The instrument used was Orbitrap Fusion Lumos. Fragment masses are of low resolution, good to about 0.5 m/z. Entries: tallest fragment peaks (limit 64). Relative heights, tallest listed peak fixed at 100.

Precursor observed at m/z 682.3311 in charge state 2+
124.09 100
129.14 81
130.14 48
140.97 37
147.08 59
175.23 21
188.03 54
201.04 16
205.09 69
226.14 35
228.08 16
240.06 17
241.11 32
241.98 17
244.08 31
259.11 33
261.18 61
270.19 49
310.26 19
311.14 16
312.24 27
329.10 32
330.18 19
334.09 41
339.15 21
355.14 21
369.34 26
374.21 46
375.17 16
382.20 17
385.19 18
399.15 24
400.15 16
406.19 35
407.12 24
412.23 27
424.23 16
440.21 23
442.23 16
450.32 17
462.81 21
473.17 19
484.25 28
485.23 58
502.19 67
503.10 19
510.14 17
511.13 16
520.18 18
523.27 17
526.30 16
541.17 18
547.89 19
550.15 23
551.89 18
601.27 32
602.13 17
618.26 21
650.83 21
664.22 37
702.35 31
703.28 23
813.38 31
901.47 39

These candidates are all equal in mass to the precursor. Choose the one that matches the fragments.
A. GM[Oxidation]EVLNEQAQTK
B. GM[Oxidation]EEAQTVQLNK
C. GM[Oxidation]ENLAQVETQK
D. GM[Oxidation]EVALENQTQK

(B)

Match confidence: confident
Fragment matches:
129.14 → y1-H2O
205.09 → b2
502.19 → y4
261.18 → y2
147.08 → y1
374.21 → y3
334.09 → b3
901.47 → y8
601.27 → y5
702.35 → y6
484.25 → y4-H2O
503.10 → y4+i
375.17 → y3+i